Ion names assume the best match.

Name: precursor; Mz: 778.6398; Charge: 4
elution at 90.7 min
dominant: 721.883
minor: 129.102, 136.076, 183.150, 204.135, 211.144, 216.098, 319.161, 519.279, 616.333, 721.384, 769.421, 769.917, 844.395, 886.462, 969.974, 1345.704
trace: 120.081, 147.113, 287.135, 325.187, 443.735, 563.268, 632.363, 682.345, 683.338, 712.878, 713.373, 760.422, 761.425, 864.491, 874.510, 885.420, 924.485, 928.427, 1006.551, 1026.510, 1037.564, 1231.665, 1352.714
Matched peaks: 844.40 y15++ | 563.27 y15+++ | 211.14 b2 | 712.88 b13++ | 885.42 y16-NH3++ | 183.15 a2 | 120.08 immonium F | 136.08 immonium Y | 713.37 b13++ M+1
Top hit: IPAYFITVHDPAVPPGEDPDGRYWVSGR
Confidence: 0.60
Observed mass: 3110.530 Da

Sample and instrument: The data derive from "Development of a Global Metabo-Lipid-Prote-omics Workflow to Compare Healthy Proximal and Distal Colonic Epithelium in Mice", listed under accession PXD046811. Material from Mus musculus was analysed. Conditions of this sample: genotype: wild type; health: healthy. Protein digestion was performed with trypsin. Instrument = Q Exactive HF-X; fragmentation = HCD.